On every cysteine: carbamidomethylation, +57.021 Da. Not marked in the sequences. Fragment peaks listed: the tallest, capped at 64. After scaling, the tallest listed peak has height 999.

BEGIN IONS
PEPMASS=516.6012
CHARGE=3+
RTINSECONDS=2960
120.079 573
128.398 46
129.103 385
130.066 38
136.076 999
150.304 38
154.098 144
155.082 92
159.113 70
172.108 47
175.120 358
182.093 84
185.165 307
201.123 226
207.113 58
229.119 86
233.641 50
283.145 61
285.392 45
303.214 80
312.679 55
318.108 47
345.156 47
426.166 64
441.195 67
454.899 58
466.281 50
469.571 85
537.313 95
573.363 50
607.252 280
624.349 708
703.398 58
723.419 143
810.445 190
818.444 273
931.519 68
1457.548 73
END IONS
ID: QAYFDLSVSAYKR
Posterior probability: 0.99
Elemental formula: C71H106N18O21
Theoretical neutral mass: 1546.7780 Da
Source protein: Tetratricopeptide repeat protein (HMPREF9195_01598, A0AA87NR04)
Protein positions: 132-144
Observed mass: 1546.782 Da
Peak assignments: 175.120 [y1], 303.214 [y2], 466.281 [y3], 233.641 [y3++], 537.313 [y4], 624.349 [y5], 312.679 [y5++], 723.419 [y6], 810.445 [y7], 182.093 [b2-H2O], 345.156 [b3-H2O], 607.252 [b5-H2O], 172.108 [a2], 201.123 [internal LS], 229.119 [internal DL], 426.166 [internal YFD], 120.079 [immonium F], 136.076 [immonium Y]

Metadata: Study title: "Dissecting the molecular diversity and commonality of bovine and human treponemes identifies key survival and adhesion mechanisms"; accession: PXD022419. Conditions of this sample: material: cell pellet. Enzymatic digestion was performed using trypsin. Analysis was carried out on Q Exactive.